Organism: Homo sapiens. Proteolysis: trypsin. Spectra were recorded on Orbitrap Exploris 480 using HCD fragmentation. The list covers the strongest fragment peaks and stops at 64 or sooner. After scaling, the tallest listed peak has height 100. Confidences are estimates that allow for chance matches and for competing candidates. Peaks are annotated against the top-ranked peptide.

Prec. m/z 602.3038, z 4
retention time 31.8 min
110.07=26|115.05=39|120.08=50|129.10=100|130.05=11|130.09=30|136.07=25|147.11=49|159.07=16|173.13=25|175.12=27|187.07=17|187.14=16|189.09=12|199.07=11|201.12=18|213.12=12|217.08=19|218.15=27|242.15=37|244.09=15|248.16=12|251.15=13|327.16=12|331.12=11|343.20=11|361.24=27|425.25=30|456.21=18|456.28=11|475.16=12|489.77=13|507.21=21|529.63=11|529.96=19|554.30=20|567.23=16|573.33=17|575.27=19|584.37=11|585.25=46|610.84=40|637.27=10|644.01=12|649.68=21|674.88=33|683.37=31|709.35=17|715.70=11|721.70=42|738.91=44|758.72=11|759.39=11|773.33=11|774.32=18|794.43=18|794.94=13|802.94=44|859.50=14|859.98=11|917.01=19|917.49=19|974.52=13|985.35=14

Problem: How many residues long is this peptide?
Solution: Number of residues: 21.

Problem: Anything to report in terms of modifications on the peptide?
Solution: No.

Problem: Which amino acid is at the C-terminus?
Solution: Arginine [R].

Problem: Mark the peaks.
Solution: 585.25 [b11-17^2], 802.94 [y13^2], 738.91 [y12^2], 721.70 [y18^3], 610.84 [y10^2], 115.05 [b2], 674.88 [y11^2], 683.37 [y17^3], 425.25 [y7^2], 175.12 [y1], 649.68 [y16^3], 554.30 [y9^2], 917.01 [y15^2], 794.43 [y13-17^2], 573.33 [y14^3], 244.09 [b3], 489.77 [y8^2], 331.12 [internal DTN]

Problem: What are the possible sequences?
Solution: GGEDTNDLQQKLEEVRQPPPR (0.99)

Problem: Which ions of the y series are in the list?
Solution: y1, y7, y8, y9, y10, y11, y12, y13, y14, y15, y16, y17 and y18.

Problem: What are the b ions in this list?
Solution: b2 and b3.